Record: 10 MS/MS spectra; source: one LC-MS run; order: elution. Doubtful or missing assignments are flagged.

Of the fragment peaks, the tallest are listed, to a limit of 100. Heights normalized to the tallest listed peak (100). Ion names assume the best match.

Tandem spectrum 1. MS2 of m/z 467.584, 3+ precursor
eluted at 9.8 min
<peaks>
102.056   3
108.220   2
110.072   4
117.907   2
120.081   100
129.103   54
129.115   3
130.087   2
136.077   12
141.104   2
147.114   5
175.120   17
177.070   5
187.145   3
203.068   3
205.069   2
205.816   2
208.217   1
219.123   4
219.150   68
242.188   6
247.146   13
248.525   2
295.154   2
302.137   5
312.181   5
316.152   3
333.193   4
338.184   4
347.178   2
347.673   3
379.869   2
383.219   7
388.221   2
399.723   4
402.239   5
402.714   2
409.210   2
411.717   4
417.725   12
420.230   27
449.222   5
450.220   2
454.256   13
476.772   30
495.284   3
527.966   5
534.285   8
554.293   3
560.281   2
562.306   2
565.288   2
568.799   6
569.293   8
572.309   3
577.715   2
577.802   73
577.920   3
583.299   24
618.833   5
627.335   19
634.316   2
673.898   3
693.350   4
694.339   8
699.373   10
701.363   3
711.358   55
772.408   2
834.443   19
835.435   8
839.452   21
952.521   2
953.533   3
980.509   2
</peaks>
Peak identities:
m/z 120.081: F immonium
m/z 577.802: y(10)^2+
m/z 219.150: a(2)
m/z 711.358: y(6)
m/z 476.772: y(8)^2+
m/z 420.230: y(7)^2+
m/z 583.299: y(5)
m/z 839.452: y(7)
m/z 627.335: y(11)^2+
m/z 175.120: y(1)
m/z 454.256: y(4)
m/z 247.146: b(2)
m/z 694.339: y(6)-NH3
m/z 569.293: y(10)-NH3^2+
m/z 534.285: y(9)^2+
m/z 383.219: y(3)
m/z 242.188: int. IK
m/z 568.799: y(10)-H2O^2+
m/z 312.181: y(2)
m/z 302.137: int. VSD
m/z 110.072: H immonium
m/z 411.717: y(7)-NH3^2+
m/z 693.350: y(6)-H2O
m/z 347.673: y(6)-NH3^2+
m/z 129.115: R immonium
m/z 203.068: int. SD
m/z 316.152: int. SDI
m/z 102.056: E immonium
m/z 565.288: y(5)-H2O
m/z 347.178: y(6)-H2O^2+
m/z 295.154: y(2)-NH3
Best candidate: FVSDIKQEAAHR
Match confidence: 0.99
Theoretical neutral mass: 1399.7208 Da; Residues whose order the peaks leave open: none

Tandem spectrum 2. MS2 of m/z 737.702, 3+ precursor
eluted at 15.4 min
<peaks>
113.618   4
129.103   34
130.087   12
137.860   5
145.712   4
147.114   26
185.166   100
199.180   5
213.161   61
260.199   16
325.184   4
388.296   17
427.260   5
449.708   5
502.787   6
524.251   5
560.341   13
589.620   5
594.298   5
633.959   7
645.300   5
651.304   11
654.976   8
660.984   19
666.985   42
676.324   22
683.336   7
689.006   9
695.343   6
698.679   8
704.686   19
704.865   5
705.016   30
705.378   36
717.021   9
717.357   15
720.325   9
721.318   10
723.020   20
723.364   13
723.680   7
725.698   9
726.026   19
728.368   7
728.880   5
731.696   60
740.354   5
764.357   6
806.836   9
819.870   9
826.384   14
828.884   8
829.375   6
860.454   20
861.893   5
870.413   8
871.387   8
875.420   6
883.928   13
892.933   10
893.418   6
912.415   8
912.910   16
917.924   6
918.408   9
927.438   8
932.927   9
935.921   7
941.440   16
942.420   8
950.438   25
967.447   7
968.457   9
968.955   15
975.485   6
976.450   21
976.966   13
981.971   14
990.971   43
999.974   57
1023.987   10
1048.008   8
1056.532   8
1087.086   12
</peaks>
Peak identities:
m/z 185.166: a(2)
m/z 213.161: b(2)
m/z 731.696: parent-H2O^3+
m/z 999.974: y(19)^2+
m/z 990.971: y(19)-H2O^2+
m/z 666.985: y(19)^3+
m/z 129.103: y(1)-H2O
m/z 705.016: y(20)^3+ M+1
m/z 147.114: y(1)
m/z 950.438: y(18)^2+
m/z 676.324: b(12)^2+
m/z 976.450: b(19)^2+
m/z 860.454: y(9)
m/z 704.686: y(20)^3+
m/z 388.296: y(3)
m/z 260.199: y(2)
m/z 912.910: b(18)^2+ M+1
m/z 941.440: y(18)-H2O^2+
m/z 826.384: b(16)^2+
m/z 560.341: y(5)
m/z 883.928: y(17)-H2O^2+
m/z 130.087: y(1)-NH3
m/z 892.933: y(17)^2+
m/z 1023.987: b(20)-H2O^2+
m/z 819.870: y(16)-H2O^2+
m/z 828.884: y(16)^2+
m/z 1048.008: y(20)-NH3^2+
m/z 912.415: b(18)^2+
m/z 1056.532: y(11)-H2O
m/z 967.447: b(19)-H2O^2+
m/z 633.959: y(18)^3+
m/z 975.485: y(10)
m/z 740.354: b(14)^2+
m/z 427.260: b(4)
Best candidate: VIVDKENSTIVDGAGDGDKIK and a calcium ion in place of two protons (+37.947 Da), position not fixed by the fragments
Match confidence: 0.90

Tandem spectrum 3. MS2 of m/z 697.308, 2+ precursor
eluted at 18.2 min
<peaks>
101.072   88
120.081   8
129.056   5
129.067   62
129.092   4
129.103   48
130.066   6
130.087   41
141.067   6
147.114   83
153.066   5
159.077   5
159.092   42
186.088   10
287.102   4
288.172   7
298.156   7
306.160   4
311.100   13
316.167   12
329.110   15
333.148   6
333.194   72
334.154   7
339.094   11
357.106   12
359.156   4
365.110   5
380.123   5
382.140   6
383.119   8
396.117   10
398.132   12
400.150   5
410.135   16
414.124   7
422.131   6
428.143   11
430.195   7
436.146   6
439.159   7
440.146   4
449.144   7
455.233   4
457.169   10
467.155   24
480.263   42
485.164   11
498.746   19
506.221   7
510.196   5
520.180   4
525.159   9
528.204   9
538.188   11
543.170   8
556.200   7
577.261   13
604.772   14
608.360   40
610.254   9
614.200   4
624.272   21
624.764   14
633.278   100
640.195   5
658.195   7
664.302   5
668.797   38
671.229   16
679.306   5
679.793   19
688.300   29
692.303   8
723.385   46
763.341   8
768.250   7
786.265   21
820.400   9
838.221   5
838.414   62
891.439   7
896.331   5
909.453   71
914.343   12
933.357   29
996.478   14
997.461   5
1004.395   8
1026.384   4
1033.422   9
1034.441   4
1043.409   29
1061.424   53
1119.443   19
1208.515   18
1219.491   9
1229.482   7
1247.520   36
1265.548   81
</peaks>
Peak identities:
m/z 633.278: y(11)^2+
m/z 101.072: a(2)
m/z 147.114: y(1)
m/z 1265.548: y(11)
m/z 333.194: y(2)
m/z 909.453: y(7)
m/z 129.067: b(2)
m/z 838.414: y(6)
m/z 1061.424: b(11)
m/z 129.103: y(1)-H2O
m/z 723.385: y(5)
m/z 480.263: y(3)
m/z 159.092: W immonium
m/z 130.087: y(1)-NH3
m/z 608.360: y(4)
m/z 668.797: y(12)^2+
m/z 688.300: parent-H2O^2+
m/z 1043.409: b(11)-H2O
m/z 467.155: b(6)-H2O
m/z 624.272: y(11)-H2O^2+
m/z 786.265: b(9)
m/z 498.746: y(8)^2+
m/z 671.229: b(8)
m/z 604.772: y(10)^2+
m/z 996.478: y(8)
m/z 624.764: y(11)-NH3^2+
m/z 316.167: y(2)-NH3
m/z 357.106: int. GDD(-18.01)S
m/z 398.132: b(5)
m/z 485.164: b(6)
m/z 538.188: b(7)-H2O
m/z 186.088: b(3)
m/z 457.169: a(6)
m/z 1033.422: a(11)
m/z 528.204: a(7)
m/z 820.400: y(6)-H2O
m/z 120.081: F immonium
m/z 891.439: y(7)-H2O
m/z 556.200: b(7)
m/z 430.195: int. ADDK
m/z 1229.482: b(12)-H2O
m/z 334.154: int. FW
m/z 768.250: b(9)-H2O
m/z 141.067: int. SA-H2O
m/z 159.077: int. SA
m/z 380.123: b(5)-H2O
m/z 455.233: y(7)^2+
m/z 306.160: int. FW-CO
m/z 359.156: int. DDK
Best candidate: GAGDD(-18.01)SADDKFWK
Match confidence: 0.50
Not ruled out: GAGD(-18.01)DSADDKFWK (0.40)
Too few site-determining ions to place the modification firmly.

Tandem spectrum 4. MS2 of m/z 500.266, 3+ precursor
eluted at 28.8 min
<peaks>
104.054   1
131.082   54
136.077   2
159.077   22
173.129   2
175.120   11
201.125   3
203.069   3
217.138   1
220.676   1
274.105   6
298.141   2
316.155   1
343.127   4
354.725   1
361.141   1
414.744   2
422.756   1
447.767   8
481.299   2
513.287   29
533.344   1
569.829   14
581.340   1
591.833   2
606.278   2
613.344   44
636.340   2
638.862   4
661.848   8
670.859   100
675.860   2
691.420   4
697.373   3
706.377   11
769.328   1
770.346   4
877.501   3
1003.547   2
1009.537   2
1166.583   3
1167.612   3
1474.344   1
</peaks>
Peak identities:
m/z 670.859: y(10)^2+
m/z 131.082: a(2)
m/z 613.344: y(9)^2+
m/z 513.287: y(7)^2+
m/z 159.077: b(2)
m/z 569.829: y(8)^2+
m/z 175.120: y(1)
m/z 706.377: y(11)^2+
m/z 447.767: y(6)^2+
m/z 661.848: y(10)-H2O^2+
m/z 274.105: b(3)
m/z 343.127: b(4)-H2O
m/z 203.069: int. DS
m/z 877.501: y(6)-NH3
m/z 697.373: y(11)-H2O^2+
m/z 201.125: int. SI
m/z 173.129: int. SI-CO
m/z 298.141: int. DSI-H2O
m/z 316.155: int. DSI
m/z 104.054: M immonium
m/z 361.141: b(4)
Best candidate: SADSIMW(+15.99)TVK(+42.05)FR
Match confidence: 0.90
Theoretical neutral mass: 1497.7650 Da; Residues whose order the peaks leave open: W7-F11

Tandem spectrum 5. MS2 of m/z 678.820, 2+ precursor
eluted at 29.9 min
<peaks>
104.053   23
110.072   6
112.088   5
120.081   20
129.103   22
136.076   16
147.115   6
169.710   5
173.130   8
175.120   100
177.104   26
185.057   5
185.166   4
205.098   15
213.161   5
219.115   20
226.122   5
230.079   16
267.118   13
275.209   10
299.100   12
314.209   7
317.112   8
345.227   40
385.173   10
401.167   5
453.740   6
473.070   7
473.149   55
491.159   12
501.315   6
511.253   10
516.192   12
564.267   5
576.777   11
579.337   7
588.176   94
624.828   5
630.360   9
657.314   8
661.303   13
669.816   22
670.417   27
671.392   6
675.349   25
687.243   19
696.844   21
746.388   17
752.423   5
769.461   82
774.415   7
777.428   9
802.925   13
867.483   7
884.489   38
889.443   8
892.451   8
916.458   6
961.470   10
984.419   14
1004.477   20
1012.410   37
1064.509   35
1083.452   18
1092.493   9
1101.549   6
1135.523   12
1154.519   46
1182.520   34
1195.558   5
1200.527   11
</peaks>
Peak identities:
m/z 175.120: y(1)
m/z 588.176: b(5)
m/z 769.461: y(7)
m/z 473.149: b(4)
m/z 1154.519: a(11)
m/z 345.227: y(3)
m/z 884.489: y(8)
m/z 1012.410: b(9)
m/z 1182.520: b(11)
m/z 177.104: a(2)
m/z 104.053: M immonium
m/z 669.816: parent-H2O^2+
m/z 1004.477: y(9)-NH3
m/z 120.081: F immonium
m/z 687.243: b(6)
m/z 1083.452: b(10)
m/z 205.098: b(2)
m/z 984.419: a(9)
m/z 1135.523: y(10)-NH3
m/z 576.777: y(10)^2+
m/z 511.253: y(9)^2+
m/z 112.088: R-NH3 immonium
Best candidate: GFMDDVPVEAVR + a sodium ion in place of a proton (+21.982 Da) (site open)
Match confidence: 0.90

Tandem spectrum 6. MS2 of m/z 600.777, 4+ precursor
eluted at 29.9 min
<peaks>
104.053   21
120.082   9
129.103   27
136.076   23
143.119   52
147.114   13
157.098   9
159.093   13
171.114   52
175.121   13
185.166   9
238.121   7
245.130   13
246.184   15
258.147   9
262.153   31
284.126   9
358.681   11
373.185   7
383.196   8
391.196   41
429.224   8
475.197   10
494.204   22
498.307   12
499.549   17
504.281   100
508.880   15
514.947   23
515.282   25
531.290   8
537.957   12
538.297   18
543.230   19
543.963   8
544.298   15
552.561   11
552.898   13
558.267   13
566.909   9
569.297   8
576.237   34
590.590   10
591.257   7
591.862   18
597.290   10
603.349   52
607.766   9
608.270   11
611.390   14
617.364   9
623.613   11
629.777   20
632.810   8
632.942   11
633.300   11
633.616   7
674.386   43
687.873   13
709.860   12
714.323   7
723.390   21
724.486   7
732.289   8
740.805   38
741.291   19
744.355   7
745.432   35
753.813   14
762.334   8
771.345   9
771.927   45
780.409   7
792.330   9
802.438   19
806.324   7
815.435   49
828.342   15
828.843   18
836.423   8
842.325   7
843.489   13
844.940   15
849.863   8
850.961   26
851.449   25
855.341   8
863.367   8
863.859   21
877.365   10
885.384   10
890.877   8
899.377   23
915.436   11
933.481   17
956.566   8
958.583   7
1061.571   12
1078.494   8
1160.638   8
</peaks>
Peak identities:
m/z 504.281: y(4)
m/z 603.349: y(5)
m/z 674.386: y(6)
m/z 391.196: y(3)
m/z 745.432: y(7)
m/z 262.153: y(2)
m/z 899.377: b(17)^2+
m/z 863.859: b(16)^2+
m/z 104.053: M immonium
m/z 629.777: y(12)^2+
m/z 828.843: b(15)^2+ M+1
m/z 828.342: b(15)^2+
m/z 753.813: b(14)-H2O^2+
m/z 558.267: b(5)
m/z 175.121: y(1)
m/z 159.093: W immonium
m/z 245.130: y(2)-NH3
m/z 429.224: b(4)
m/z 855.341: b(16)-NH3^2+
m/z 744.355: b(6)
m/z 373.185: y(3)-H2O
Best candidate: TGRNEWANNVGGETMAAVIESR with a calcium ion in place of two protons (+37.947 Da); the site is not settled
Match confidence: 0.90

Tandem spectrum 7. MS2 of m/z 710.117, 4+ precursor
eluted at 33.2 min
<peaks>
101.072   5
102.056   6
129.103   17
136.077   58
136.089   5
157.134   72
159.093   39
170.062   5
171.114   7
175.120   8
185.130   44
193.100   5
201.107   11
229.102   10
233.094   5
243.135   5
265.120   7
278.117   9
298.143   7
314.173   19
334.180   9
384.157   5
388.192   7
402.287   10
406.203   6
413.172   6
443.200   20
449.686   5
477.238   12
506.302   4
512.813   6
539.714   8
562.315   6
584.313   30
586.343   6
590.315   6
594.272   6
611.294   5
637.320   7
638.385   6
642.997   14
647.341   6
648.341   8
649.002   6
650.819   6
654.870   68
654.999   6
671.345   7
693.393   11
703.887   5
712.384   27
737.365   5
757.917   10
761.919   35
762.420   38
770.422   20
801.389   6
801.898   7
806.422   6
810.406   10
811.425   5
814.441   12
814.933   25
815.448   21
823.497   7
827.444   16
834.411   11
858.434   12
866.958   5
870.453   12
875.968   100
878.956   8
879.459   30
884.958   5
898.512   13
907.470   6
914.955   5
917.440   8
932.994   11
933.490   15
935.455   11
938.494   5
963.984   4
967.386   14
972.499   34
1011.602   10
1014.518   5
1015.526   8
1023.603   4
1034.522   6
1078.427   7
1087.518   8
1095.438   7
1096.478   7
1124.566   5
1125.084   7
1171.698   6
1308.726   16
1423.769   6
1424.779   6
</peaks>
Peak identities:
m/z 875.968: y(16)^2+
m/z 157.134: a(2)
m/z 654.870: y(12)^2+
m/z 136.077: Y immonium
m/z 185.130: b(2)
m/z 762.420: y(14)^2+ M+1
m/z 761.919: y(14)^2+
m/z 584.313: y(16)^3+
m/z 712.384: y(13)^2+
m/z 770.422: y(7)
m/z 443.200: int. PMVD
m/z 314.173: b(3)
m/z 1308.726: y(12)
m/z 827.444: y(15)^2+
m/z 933.490: y(17)^2+ M+1
m/z 898.512: y(8)
m/z 477.238: b(4)
m/z 932.994: y(17)^2+
m/z 201.107: int. PM-CO
m/z 1011.602: y(9)
m/z 810.406: b(7)
m/z 229.102: int. PM
m/z 402.287: y(3)
m/z 278.117: int. YN
m/z 334.180: int. YLG
m/z 175.120: y(1)
m/z 1087.518: b(9)
m/z 171.114: int. LG
m/z 298.143: int. PAE
m/z 388.192: int. LEY-H2O
m/z 671.345: y(6)
m/z 1034.522: b(18)^2+
m/z 1424.779: y(13) M+1
m/z 562.315: y(10)-NH3^2+
m/z 1423.769: y(13)
m/z 102.056: E immonium
m/z 590.315: b(5)
m/z 406.203: int. LEY
m/z 647.341: b(6)
m/z 413.172: int. DPAE
m/z 1014.518: y(18)^2+
m/z 611.294: int. PMVDPA
m/z 866.958: y(16)-H2O^2+
m/z 1124.566: y(20)^2+
m/z 384.157: int. GYY
m/z 243.135: int. LE
m/z 506.302: y(9)^2+
Best candidate: ALEYLGYYNPMVDPAEIKVD(-18.01)GDKVR
Match confidence: 0.45
Not ruled out: ALEYLGYYNPMVDPAEIKVDGD(-18.01)KVR (0.45)
Too few site-determining ions to place the modification firmly.

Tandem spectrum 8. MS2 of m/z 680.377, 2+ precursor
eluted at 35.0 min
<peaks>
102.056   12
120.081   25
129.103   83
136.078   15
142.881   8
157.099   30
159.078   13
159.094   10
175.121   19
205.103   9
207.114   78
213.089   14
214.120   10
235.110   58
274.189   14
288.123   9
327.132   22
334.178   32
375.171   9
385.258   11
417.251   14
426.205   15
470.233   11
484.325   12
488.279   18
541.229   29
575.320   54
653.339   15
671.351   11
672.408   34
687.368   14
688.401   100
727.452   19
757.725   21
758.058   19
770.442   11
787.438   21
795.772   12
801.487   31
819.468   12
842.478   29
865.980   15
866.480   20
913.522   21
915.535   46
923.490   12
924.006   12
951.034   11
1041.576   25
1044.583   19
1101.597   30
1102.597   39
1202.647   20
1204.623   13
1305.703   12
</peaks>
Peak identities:
m/z 688.401: y(6)
m/z 129.103: a(2)
m/z 575.320: y(5)
m/z 915.535: y(8)
m/z 1102.597: y(10) M+1
m/z 801.487: y(7)
m/z 157.099: b(2)
m/z 1101.597: y(10)
m/z 541.229: b(6)-NH3
m/z 1202.647: y(11)
m/z 1044.583: y(9)
m/z 175.121: y(1)
m/z 488.279: y(4)
m/z 426.205: b(5)-H2O
m/z 653.339: b(7)-H2O
m/z 417.251: y(3)
m/z 159.078: int. TG
m/z 102.056: E immonium
m/z 671.351: parent-NH3^2+
m/z 288.123: int. TGE
Best candidate: GVTGENLLSALER as its M+1 isotope
Match confidence: 0.99
Theoretical neutral mass: 1357.7201 Da; Residues whose order the peaks leave open: G1-V2, L11-E12

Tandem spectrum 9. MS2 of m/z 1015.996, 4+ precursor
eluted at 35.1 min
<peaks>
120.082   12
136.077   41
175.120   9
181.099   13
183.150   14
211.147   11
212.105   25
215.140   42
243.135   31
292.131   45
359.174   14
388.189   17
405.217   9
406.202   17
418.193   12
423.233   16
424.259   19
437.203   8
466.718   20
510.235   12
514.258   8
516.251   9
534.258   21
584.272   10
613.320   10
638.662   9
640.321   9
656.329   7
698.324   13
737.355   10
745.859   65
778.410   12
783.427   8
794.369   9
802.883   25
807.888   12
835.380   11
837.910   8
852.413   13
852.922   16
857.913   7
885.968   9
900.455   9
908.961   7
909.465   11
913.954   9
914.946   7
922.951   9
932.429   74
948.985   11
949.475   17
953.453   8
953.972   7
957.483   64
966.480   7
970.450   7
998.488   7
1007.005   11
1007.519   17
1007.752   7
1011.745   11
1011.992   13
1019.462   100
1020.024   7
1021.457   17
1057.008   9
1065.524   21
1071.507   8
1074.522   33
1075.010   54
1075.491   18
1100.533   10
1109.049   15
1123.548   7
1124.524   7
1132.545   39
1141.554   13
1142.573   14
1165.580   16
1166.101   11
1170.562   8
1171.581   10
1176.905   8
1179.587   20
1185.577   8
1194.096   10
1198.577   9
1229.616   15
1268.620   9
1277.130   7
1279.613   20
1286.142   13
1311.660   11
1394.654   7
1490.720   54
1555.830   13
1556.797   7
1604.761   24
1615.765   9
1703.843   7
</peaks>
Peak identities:
m/z 1019.462: y(8)
m/z 932.429: y(7)
m/z 745.859: y(12)^2+
m/z 957.483: y(16)^2+
m/z 1490.720: y(12)
m/z 292.131: int. YQ
m/z 215.140: a(2)
m/z 136.077: Y immonium
m/z 1132.545: y(9)
m/z 1074.522: b(18)^2+
m/z 243.135: b(2)
m/z 212.105: int. NP
m/z 802.883: y(13)^2+
m/z 1604.761: y(13)
m/z 1065.524: y(18)^2+
m/z 534.258: b(4)
m/z 1279.613: y(10)
m/z 466.718: y(7)^2+
m/z 1179.587: b(20)^2+
m/z 424.259: int. PIVN
m/z 388.189: b(3)-H2O
m/z 406.202: b(3)
m/z 1165.580: y(20)^2+
m/z 1109.049: y(19)^2+
m/z 183.150: int. PI-CO
m/z 359.174: int. PNF
m/z 1011.992: parent-NH3^4+ M+1
m/z 852.413: y(14)^2+
m/z 1286.142: b(22)^2+
m/z 698.324: y(5)
m/z 418.193: y(6)^2+
m/z 510.235: y(8)^2+
m/z 120.082: F immonium
m/z 1011.745: parent-NH3^4+
m/z 211.147: int. PI
m/z 948.985: y(16)-NH3^2+
m/z 835.380: y(6)
m/z 909.465: y(15)^2+ M+1
m/z 1194.096: y(21)^2+
m/z 737.355: y(12)-NH3^2+
m/z 1100.533: y(19)-NH3^2+
m/z 584.272: y(4)
m/z 640.321: y(10)^2+
m/z 175.120: y(1)
m/z 516.251: b(4)-H2O
m/z 405.217: int. IYQ
m/z 1057.008: y(18)-NH3^2+
m/z 913.954: b(15)-H2O^2+
m/z 638.662: y(16)^3+
m/z 922.951: b(15)^2+
m/z 794.369: y(13)-NH3^2+
m/z 900.455: y(15)-NH3^2+
m/z 837.910: b(13)^2+
m/z 1185.577: y(21)-NH3^2+
m/z 1170.562: b(20)-H2O^2+
m/z 437.203: y(3)
m/z 1071.507: b(8)
m/z 1556.797: b(27)-NH3^2+
m/z 1277.130: b(22)-H2O^2+
m/z 966.480: b(16)^2+
m/z 970.450: b(7)
m/z 908.961: y(15)^2+
m/z 857.913: b(14)-NH3^2+
m/z 1703.843: y(14)
Best candidate: EIYQPW(+15.99)HTFKDNVGISTDPIVNPNFISPHNFMMR
Match confidence: 0.45
Not ruled out: EIYQPWH(+15.99)TFKDNVGISTDPIVNPNFISPHNFMMR (0.20); EIYQP(+15.99)WHTFKDNVGISTDPIVNPNFISPHNFMMR (0.05); another sequence or form (0.30)
Too few site-determining ions to place the modification firmly.

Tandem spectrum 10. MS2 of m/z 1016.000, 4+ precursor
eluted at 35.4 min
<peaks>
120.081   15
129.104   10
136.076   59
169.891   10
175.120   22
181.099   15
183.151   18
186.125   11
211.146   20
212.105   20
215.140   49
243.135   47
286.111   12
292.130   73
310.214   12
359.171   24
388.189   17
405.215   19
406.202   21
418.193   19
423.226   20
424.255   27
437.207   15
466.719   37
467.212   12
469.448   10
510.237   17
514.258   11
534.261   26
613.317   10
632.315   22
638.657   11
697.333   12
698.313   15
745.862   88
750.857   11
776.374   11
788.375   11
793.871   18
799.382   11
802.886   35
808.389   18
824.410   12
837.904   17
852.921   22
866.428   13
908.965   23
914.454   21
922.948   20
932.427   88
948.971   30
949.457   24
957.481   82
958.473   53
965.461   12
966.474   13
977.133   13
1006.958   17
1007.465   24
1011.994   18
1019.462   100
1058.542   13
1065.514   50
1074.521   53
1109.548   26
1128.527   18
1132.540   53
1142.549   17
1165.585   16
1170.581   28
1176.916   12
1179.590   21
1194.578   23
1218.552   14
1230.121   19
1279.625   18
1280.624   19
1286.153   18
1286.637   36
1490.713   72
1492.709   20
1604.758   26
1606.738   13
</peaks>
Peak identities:
m/z 1019.462: y(8)
m/z 932.427: y(7)
m/z 745.862: y(12)^2+
m/z 957.481: y(16)^2+
m/z 292.130: int. YQ
m/z 1490.713: y(12)
m/z 136.076: Y immonium
m/z 1132.540: y(9)
m/z 1074.521: b(18)^2+
m/z 1065.514: y(18)^2+
m/z 215.140: a(2)
m/z 243.135: b(2)
m/z 466.719: y(7)^2+
m/z 802.886: y(13)^2+
m/z 948.971: y(16)-NH3^2+
m/z 1170.581: b(20)-H2O^2+
m/z 1604.758: y(13)
m/z 534.261: b(4)
m/z 908.965: y(15)^2+
m/z 175.120: y(1)
m/z 406.202: b(3)
m/z 914.454: b(15)-NH3^2+
m/z 1179.590: b(20)^2+
m/z 211.146: int. PI
m/z 922.948: b(15)^2+
m/z 212.105: int. NP
m/z 1280.624: y(10) M+1
m/z 418.193: y(6)^2+
m/z 405.215: int. IYQ
m/z 1286.153: b(22)^2+
m/z 1279.625: y(10)
m/z 183.151: int. PI-CO
m/z 793.871: y(13)-H2O^2+
m/z 510.237: y(8)^2+
m/z 388.189: b(3)-H2O
m/z 837.904: b(13)^2+
m/z 1165.585: y(20)^2+
m/z 437.207: y(3)
m/z 698.313: y(5)
m/z 120.081: F immonium
m/z 1218.552: b(9)
m/z 977.133: b(25)^3+
m/z 966.474: b(16)^2+
m/z 866.428: b(14)^2+
m/z 310.214: int. PIV
m/z 697.333: y(11)^2+
m/z 788.375: b(12)^2+
m/z 638.657: y(16)^3+
m/z 799.382: b(6)-H2O
Best candidate: EIYQPWH(+15.99)TFKDNVGISTDPIVNPNFISPHNFMMR
Match confidence: 0.45
Not ruled out: EIYQPW(+15.99)HTFKDNVGISTDPIVNPNFISPHNFMMR (0.25); another sequence or form (0.30)
Too few site-determining ions to place the modification firmly.

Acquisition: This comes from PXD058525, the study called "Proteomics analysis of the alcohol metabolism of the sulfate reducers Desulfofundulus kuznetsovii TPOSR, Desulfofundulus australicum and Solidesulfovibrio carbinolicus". Label-free proteomics of sulfate-reducing bacteria grown on different alcohols as electron donors, with lactate as a non-alcohol control, to identify the alcohol dehydrogenases and aldehyde oxidoreductases used. Desulfofundulus kuznetsovii TPOSR was grown on methanol, ethanol, propanediols, butanol, pentanol and heptanol, with and without cobalt and vitamin B12. Desulfofundulus australicum and Solidesulfovibrio carbinolicus were grown on methanol, ethanol and lactate, in biological triplicates. Recorded for this sample: material: cells; genotype: wild type; treatment: electron donor: ethanol; dose: 20 mM; medium: sulfate basal medium with cobalt and vitamin B12; time: mid-exponential phase. The protein sample was treated with trypsin for digestion. Instrument and fragmentation method: Orbitrap Exploris 480, HCD.